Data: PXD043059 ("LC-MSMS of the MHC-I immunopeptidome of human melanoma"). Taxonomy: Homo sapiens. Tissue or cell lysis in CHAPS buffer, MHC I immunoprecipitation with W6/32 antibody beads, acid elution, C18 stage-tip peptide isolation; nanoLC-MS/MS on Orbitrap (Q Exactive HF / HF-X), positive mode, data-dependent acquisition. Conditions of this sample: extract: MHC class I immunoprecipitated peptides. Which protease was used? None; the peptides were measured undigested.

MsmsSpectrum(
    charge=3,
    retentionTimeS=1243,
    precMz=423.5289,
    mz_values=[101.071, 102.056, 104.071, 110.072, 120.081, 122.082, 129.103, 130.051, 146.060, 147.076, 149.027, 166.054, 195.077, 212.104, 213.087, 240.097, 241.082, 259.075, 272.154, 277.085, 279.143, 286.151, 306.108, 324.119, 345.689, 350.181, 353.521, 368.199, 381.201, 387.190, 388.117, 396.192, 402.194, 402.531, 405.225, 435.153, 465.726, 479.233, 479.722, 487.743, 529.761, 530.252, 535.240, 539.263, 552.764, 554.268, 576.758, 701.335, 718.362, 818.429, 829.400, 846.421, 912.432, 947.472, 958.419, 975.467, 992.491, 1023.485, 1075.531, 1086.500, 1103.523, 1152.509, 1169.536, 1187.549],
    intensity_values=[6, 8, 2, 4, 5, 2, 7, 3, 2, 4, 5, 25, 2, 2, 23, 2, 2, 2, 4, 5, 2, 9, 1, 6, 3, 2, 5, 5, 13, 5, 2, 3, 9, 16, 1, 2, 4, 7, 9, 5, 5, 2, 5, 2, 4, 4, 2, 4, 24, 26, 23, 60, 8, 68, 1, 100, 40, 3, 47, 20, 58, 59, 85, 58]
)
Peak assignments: 101.071 (imm. Q) | 102.056 (imm. E) | 120.081 (imm. F) | 166.054 (y1) | 277.085 (y2-NH3) | 286.151 (b2) | 402.194 (p-CH4SO^3+) | 479.233 (b7-H2O^2+) | 479.722 (b7-NH3^2+) | 554.268 (b4-NH3) | 701.335 (b5-NH3) | 718.362 (b5) | 818.429 (a6) | 829.400 (b6-NH3) | 846.421 (b6) | 947.472 (a7) | 975.467 (b7) | 1075.531 (a8) | 1086.500 (b8-NH3) | 1103.523 (b8)
Candidate sequences:
1. REREFQEQM[Oxidation] (confidence 99%)
PTMs: oxidation on M9
Elemental formula: C51H81N17O19S
Monoisotopic mass: 1267.5615 Da
Mass error: +2.6 ppm
Share of listed intensity explained: 56%
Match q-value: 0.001
Source protein: Golgin subfamily A member 4 (GOLGA4, Q13439)
Location: 503-511
Precursor neutral mass: 1267.565 Da
Stretches of unproven order: R1-E2, R3-F5